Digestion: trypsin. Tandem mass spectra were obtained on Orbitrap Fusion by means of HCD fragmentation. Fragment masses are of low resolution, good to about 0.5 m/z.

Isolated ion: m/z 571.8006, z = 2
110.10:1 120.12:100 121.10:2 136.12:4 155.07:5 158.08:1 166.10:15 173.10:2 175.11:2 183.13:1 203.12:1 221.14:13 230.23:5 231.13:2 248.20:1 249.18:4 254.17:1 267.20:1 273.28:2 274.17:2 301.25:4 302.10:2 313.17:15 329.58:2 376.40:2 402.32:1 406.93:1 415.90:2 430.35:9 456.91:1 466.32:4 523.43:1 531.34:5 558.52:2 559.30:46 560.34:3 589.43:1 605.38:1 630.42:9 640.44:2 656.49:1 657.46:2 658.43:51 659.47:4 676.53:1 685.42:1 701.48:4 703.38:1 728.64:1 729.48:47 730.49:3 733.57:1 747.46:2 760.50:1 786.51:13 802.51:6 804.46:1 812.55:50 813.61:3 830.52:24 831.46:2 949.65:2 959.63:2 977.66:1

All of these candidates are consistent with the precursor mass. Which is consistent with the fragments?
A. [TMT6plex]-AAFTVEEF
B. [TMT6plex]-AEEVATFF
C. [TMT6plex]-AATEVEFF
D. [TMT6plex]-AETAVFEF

The peptide is [TMT6plex]-AEEVATFF (B).

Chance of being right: 0.99
Fragment assignments: 166.10 is y1; 313.17 is y2; 301.25 is b1; 430.35 is b2; 559.30 is b3; 658.43 is b4; 729.48 is b5; 830.52 is b6; 640.44 is b4-H2O; 812.55 is b6-H2O; 531.34 is a3; 630.42 is a4; 701.48 is a5; 802.51 is a6; 120.12 is imm. F; 560.34 is b3 13C; 659.47 is b4 13C; 730.49 is b5 13C; 813.61 is b6-H2O 13C; 831.46 is b6 13C